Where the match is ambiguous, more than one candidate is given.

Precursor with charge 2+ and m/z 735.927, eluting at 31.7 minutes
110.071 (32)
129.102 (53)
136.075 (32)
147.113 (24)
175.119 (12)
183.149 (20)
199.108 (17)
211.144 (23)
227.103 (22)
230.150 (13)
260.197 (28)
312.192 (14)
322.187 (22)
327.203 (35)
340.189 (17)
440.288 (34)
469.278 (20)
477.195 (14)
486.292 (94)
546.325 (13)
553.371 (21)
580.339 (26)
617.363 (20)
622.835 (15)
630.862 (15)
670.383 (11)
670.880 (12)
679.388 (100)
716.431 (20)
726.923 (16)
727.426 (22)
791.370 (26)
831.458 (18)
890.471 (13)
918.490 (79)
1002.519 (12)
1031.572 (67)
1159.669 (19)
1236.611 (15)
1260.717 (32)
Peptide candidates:
#1 IPTKLSDVAANTLK: 0.99
PTMs: none
Chemical formula: C65H115N17O21
Intensity explained: 68%
Bond coverage: 11 of 13
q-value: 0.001
Source protein: D-3-phosphoglycerate dehydrogenase (Amuc_0705, B2UQ07)
Protein positions: 6-19
Organism: Akkermansia muciniphila
Precursor neutral mass: 1469.839 Da
Peptide ends: one end was not made by the enzyme
Order taken from the database: A10-T12
Explained peaks:
129.102,y1-H2O
147.113,y1
183.149,a2
199.108,int(PT)
211.144,b2
230.150,int(TK)
260.197,y2
312.192,b3
327.203,int(PTK)
440.288,b4
546.325,y5
553.371,b5
580.339,y11++
617.363,y6
630.862,y12++
670.383,y13-H2O++
670.880,y13-NH3++
679.388,y13++
716.431,y7
726.923,p-H2O++
727.426,p-H2O++ isotope
831.458,y8
918.490,y9
1031.572,y10
1159.669,y11
1260.717,y12

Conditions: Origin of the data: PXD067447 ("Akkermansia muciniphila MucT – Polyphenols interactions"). The origin of the sample is Akkermansia muciniphila ATCC BAA-835. The protease used was trypsin. Mass spectrometer: Orbitrap Exploris 480. Fragmentation method: HCD.